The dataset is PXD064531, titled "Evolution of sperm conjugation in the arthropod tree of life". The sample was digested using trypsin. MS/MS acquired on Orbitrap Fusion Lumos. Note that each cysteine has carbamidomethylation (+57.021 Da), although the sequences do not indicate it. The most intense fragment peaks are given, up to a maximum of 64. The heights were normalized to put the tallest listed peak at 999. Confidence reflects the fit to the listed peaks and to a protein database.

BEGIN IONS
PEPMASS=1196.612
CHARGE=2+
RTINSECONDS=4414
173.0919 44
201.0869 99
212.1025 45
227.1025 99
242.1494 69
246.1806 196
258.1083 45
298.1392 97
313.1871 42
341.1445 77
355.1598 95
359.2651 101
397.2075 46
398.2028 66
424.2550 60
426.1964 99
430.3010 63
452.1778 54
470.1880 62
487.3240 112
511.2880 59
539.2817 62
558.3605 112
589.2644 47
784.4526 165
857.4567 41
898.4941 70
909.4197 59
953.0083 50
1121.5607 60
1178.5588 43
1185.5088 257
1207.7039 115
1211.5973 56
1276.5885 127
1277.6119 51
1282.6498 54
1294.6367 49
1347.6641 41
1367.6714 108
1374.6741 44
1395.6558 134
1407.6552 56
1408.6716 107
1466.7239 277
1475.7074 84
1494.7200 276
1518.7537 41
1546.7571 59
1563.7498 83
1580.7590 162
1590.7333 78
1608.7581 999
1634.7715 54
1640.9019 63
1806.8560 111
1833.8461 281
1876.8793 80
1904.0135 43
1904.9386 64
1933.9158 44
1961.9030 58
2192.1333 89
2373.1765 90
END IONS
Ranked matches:
- AEGTETYNYRPLVNPEAGALVK, probability 0.99
Modifications: none
Molecular formula: C106H166N28O35
Theoretical neutral mass: 2391.2070 Da
Bonds covered: 13 of 21
Measured neutral mass: 2391.209 Da
Order taken from the database: A1-E2, T4-E5, T6-Y7, N8-R10, P11-L12, P15-E16, V21-K22
Assignments: 246.1806 [y2], 359.2651 [y3], 430.3010 [y4], 487.3240 [y5], 558.3605 [y6], 784.4526 [y8], 898.4941 [y9], 1207.7039 [y12], 1640.9019 [y15], 953.0083 [y17++], 2192.1333 [y20], 201.0869 [b2], 258.1083 [b3], 1185.5088 [b10], 1395.6558 [b12], 1494.7200 [b13], 1608.7581 [b14], 341.1445 [b4-H2O], 470.1880 [b5-H2O], 909.4197 [b16-NH3++], 173.0919 [a2], 1466.7239 [a13], 1580.7590 [a14], 212.1025 [NP internal], 227.1025 [PE internal], 242.1494 [GAL internal], 298.1392 [PEA internal], 313.1871 [AGAL internal], 355.1598 [PEAG internal], 424.2550 [PLVN internal], 426.1964 [PEAGA internal], 539.2817 [PEAGAL internal]